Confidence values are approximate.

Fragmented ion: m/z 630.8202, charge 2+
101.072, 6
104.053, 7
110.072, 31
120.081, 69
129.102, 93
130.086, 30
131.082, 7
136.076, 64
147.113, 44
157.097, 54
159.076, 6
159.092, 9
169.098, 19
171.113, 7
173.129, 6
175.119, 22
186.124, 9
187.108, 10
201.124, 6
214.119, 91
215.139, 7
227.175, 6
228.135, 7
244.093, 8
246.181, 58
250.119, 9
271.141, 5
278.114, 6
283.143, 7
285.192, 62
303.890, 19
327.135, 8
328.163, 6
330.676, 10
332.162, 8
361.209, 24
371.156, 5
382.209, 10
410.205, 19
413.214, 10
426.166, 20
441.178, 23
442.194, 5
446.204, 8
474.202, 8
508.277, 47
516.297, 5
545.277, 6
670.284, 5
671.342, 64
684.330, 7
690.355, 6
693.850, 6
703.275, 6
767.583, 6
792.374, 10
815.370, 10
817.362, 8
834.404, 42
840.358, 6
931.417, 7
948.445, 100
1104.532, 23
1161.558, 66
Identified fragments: 147.11 [y1], 246.18 [y2], 361.21 [y3], 508.28 [y4], 671.34 [y5], 834.40 [y6], 948.45 [y7], 1104.53 [y9], 1161.56 [y10], 157.10 [b2], 214.12 [b3], 130.09 [y1-NH3], 931.42 [y7-NH3], 410.21 [b5-NH3], 129.10 [a2], 186.12 [a3], 250.12 [internal NY-CO], 271.14 [internal GVN], 278.11 [internal NY], 327.14 [internal YY], 328.16 [internal GGVN], 426.17 [internal YFN(+0.98)], 441.18 [internal NYY], 474.20 [internal YYF], 120.08 [immonium F], 136.08 [immonium Y]
Sequence: VGGVNYYFN(+0.98)VK (confidence 0.99)
Modifications: deamidation on N9
Formula: C60H85N13O17
Theoretical neutral mass: 1259.6186 Da
Backbone bonds with an ion: 10 of 10
Protein match: Cystatin-D (CST5, P28325)
Position in protein: 79-89
Species: Homo sapiens

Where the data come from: The biological material was derived from Homo sapiens. The spectra were recorded with HCD fragmentation.